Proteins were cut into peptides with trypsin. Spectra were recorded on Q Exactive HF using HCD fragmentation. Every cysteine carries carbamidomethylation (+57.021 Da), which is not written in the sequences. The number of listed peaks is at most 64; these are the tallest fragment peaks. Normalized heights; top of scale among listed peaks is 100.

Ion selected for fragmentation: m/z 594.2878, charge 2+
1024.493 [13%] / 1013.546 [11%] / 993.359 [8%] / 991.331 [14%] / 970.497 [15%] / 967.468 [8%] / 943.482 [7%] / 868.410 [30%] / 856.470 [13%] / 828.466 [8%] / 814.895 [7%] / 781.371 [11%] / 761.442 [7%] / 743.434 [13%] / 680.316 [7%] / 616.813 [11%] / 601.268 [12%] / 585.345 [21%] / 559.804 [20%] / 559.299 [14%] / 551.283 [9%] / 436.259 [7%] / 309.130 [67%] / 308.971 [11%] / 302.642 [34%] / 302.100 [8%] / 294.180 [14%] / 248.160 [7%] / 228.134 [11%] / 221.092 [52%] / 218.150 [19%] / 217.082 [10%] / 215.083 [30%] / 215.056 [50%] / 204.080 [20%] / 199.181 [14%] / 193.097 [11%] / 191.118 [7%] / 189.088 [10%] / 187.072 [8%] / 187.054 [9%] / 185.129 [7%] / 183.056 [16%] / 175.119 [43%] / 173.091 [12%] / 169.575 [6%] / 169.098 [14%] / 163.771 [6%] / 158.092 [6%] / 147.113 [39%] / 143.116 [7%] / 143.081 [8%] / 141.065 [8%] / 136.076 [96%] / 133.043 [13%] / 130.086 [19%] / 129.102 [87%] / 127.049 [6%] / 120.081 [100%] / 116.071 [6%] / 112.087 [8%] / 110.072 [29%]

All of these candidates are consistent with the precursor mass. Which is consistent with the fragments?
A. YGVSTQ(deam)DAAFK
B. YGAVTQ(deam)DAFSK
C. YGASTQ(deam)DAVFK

Answer: A

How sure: firm, 98%
Labelled peaks:
* 147.113 = y1
* 294.180 = y2
* 436.259 = y4
* 551.283 = y5
* 680.316 = y6
* 781.371 = y7
* 868.410 = y8
* 967.468 = y9
* 1024.493 = y10
* 221.092 = b2
* 129.102 = y1-H2O
* 130.086 = y1-NH3
* 193.097 = a2
* 120.081 = imm(F)
* 136.076 = imm(Y)